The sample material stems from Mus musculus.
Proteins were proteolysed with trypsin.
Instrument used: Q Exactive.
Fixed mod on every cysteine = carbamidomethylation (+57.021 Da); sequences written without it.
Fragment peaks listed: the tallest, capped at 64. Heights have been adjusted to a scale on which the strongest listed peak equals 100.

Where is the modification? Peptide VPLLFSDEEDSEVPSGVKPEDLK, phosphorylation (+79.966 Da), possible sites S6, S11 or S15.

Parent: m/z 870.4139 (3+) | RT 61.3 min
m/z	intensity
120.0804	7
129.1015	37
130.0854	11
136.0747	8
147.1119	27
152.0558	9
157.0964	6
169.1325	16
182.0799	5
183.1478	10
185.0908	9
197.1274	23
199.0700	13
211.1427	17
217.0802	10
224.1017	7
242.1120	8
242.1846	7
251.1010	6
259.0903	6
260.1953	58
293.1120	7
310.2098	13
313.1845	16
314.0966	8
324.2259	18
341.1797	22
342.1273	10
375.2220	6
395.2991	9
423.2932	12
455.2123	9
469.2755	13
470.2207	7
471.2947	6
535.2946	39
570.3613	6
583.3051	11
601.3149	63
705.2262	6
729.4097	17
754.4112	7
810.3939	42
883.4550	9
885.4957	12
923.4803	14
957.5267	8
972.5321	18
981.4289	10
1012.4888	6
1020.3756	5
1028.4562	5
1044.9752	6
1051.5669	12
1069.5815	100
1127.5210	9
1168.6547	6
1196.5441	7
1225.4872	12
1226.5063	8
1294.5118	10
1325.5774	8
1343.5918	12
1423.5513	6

S6 bears the modification, and the peptide is VPLLFS(ph)DEEDSEVPSGVKPEDLK. Looking at b8+ at 981.4289 and b10+ at 1225.4872, the match is with S6, not with S11. The ion evidence from y10++ at 535.2946, y9+ at 972.5321 and y10+ at 1069.5815 matches a modified S6 and not a modification on S15.

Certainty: 0.95
Assignments:
147.1119,y1+
260.1953,y2+
375.2220,y3+
601.3149,y5+
729.4097,y6+
885.4957,y8+
972.5321,y9+
1069.5815,y10+
535.2946,y10++
1168.6547,y11+
197.1274,b2+
310.2098,b3+
423.2932,b4+
570.3613,b5+
981.4289,b8+
1225.4872,b10+
129.1015,y1-H2O+
130.0854,y1-NH3+
242.1846,y2-H2O+
583.3051,y5-H2O+
1051.5669,y10-H2O+
754.4112,b7-H3PO4+
883.4550,b8-H3PO4+
1012.4888,b9-H3PO4+
1127.5210,b10-H3PO4+
1294.5118,b11-H2O+
1343.5918,b12-H3PO4+
1423.5513,b12-H2O+
1044.9752,b19-NH3++
169.1325,a2+
395.2991,a4+
157.0964,internal-GV
183.1478,internal-PL-CO
185.0908,internal-PS
199.0700,internal-SE-H2O
211.1427,internal-PL
217.0802,internal-SE
224.1017,internal-PSG-H2O
242.1120,internal-PSG
259.0903,internal-EE
324.2259,internal-PLL
341.1797,internal-VPSG
342.1273,internal-PED
455.2123,internal-PEDL
469.2755,internal-PSGVK
470.2207,internal-KPED
471.2947,internal-PLLF
120.0804,imm F